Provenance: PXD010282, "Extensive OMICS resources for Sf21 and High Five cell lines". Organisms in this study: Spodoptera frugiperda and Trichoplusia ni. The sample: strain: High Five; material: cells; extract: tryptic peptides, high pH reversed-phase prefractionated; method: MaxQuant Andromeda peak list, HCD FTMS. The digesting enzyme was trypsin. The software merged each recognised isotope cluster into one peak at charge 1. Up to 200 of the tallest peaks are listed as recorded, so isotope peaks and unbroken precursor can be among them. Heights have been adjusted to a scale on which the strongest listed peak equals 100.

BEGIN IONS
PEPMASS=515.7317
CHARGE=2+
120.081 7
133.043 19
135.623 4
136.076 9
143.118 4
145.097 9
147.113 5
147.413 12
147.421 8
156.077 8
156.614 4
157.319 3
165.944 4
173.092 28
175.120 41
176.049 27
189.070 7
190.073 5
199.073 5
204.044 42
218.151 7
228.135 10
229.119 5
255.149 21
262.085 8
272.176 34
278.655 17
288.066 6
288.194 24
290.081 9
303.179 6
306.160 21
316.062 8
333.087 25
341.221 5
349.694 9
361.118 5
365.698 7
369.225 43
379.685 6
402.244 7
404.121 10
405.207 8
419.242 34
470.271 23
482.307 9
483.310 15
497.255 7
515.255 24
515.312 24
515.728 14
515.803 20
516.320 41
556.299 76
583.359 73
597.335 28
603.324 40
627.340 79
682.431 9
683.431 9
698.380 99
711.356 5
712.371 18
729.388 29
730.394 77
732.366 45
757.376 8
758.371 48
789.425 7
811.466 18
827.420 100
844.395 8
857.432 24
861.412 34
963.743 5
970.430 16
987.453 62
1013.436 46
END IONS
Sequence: [Carbamyl]-C[Carbamidomethyl]EAAHLMR
Reliability: 0.90
Monoisotopic mass: 1029.4484 Da
Precursor mass error: +0.4 ppm
Matched intensity: 36%
Bonds covered: 7 of 7
Precursor neutral mass: 1029.449 Da
Order not fixed by the main ion series: none
Identified fragments: {"175.12": "y1", "306.16": "y2", "419.24": "y3", "556.30": "y4", "278.66": "y4^2", "627.34": "y5", "698.38": "y6", "349.69": "y6^2", "827.42": "y7", "204.04": "b1", "333.09": "b2", "404.12": "b3", "405.21": "y7-H2O^2", "176.05": "a1", "515.73": "parent^2", "133.04": "immonium C(cam)"}